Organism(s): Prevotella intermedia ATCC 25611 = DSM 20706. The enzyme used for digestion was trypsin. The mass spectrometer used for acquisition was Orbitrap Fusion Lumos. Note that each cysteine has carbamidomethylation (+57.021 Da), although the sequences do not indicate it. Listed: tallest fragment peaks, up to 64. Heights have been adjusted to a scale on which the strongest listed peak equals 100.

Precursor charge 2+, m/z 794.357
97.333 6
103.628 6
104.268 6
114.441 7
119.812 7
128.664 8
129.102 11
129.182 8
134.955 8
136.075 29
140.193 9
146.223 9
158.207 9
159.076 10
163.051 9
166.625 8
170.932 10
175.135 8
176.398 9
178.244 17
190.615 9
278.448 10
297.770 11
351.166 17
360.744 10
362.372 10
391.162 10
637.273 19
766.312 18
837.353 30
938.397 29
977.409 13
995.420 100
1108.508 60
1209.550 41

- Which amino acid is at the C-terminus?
  Arginine [R].

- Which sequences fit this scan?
    ASGYTLGTAESCTGGR 0.99

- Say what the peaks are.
  y6: 637.27
y7: 766.31
y8: 837.35
y9: 938.40
y10: 995.42
y11: 1108.51
y12: 1209.55
b2: 159.08
y10-H2O: 977.41
imm. Y: 136.08

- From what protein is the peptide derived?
  Competence protein (CTM58_10370, A0A2M8TQD9), residues 18 to 33 (other genes whose proteins hold it: 10).

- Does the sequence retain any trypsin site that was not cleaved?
  None.

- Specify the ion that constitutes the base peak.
  m/z 995.420 is due to y10, that is, the last 10 residues (GTAESCTGGR), charge 1+.